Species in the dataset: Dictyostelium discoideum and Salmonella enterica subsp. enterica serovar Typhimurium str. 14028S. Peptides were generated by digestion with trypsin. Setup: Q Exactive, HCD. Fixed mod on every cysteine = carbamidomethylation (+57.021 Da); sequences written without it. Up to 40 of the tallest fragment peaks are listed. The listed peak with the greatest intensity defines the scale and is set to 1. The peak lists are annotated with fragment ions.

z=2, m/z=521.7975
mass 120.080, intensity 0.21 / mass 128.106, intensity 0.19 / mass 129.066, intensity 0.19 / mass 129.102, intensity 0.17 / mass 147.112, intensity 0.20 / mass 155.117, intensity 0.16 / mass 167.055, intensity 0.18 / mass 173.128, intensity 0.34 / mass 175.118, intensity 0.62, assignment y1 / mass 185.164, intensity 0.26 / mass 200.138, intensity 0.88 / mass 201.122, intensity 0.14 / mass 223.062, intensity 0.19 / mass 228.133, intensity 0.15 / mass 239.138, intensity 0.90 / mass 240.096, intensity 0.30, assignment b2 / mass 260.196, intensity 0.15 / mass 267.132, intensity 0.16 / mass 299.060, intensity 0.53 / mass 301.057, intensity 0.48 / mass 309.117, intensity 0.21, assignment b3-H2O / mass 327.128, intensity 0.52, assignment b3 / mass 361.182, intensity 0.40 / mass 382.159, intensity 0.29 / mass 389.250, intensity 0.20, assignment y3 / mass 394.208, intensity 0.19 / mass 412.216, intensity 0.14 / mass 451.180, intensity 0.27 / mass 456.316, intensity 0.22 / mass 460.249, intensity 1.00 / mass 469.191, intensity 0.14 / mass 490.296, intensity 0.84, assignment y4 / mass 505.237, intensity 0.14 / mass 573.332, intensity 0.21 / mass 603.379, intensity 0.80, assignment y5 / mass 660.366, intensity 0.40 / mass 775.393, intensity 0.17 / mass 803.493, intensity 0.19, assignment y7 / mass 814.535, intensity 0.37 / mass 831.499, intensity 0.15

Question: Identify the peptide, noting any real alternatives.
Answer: (-17.03)-QQSLLTTIR 0.99

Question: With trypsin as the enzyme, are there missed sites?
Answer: No.